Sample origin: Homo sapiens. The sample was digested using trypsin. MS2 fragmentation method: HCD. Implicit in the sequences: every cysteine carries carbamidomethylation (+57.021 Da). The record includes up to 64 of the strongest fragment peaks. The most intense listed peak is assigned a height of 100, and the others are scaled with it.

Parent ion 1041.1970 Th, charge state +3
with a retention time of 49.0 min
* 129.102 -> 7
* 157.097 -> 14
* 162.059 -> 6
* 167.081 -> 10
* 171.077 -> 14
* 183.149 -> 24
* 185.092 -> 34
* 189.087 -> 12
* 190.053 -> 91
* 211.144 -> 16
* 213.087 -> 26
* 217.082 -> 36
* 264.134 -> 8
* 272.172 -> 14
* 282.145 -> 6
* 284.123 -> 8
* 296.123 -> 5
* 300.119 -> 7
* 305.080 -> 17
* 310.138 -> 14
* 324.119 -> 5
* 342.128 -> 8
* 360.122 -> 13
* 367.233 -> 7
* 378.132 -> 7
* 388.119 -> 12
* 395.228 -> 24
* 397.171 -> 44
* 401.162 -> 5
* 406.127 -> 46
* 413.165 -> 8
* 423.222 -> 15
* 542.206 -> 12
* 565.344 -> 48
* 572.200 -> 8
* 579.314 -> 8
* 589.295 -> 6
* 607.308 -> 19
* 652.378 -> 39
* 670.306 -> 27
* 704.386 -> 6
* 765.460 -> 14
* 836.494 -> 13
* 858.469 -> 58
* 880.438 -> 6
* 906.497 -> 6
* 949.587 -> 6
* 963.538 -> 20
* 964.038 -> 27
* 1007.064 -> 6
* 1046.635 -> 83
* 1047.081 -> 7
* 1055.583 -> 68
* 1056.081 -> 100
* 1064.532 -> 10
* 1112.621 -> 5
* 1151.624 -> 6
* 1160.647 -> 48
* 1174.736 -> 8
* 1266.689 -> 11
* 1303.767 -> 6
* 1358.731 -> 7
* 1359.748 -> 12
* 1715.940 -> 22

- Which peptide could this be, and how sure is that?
  (ac)-M(ox)DTPSPDPLPSPLPGEEEKPLALSPPVPR
How sure: almost certain

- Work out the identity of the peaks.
  1056.081 → y20++ M+1
190.053 → b1
1046.635 → y10
1055.583 → y20++
858.469 → y16++
565.344 → y5
1160.647 → y22++
406.127 → b3
397.171 → int. PSPD
652.378 → y6
217.082 → int. DT
185.092 → int. PS
670.306 → int. PGEEEK
964.038 → y18++ M+1
213.087 → int. PD
183.149 → int. PL-CO
395.228 → int. PLPS
1715.940 → y16
963.538 → y18++
607.308 → int. PSPDPL
305.080 → b2
211.144 → int. PL
423.222 → int. PDPL
157.097 → int. PS-CO
310.138 → int. PDP
765.460 → y7
272.172 → y2
836.494 → y8
542.206 → int. PGEEE
388.119 → b3-H2O
189.087 → int. DT-CO
1266.689 → y24++
167.081 → int. PS-H2O
342.128 → b3-CH4SO
572.200 → b5-H2O
1174.736 → y11
413.165 → int. PGEE
284.123 → int. PGE
264.134 → int. PSP-H2O
378.132 → a3
1358.731 → y26++
300.119 → int. SPD
162.059 → a1
1303.767 → y12
282.145 → int. PSP
949.587 → y9
906.497 → y17-NH3++
1007.064 → y19++

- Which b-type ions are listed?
  b1, b2 and b3.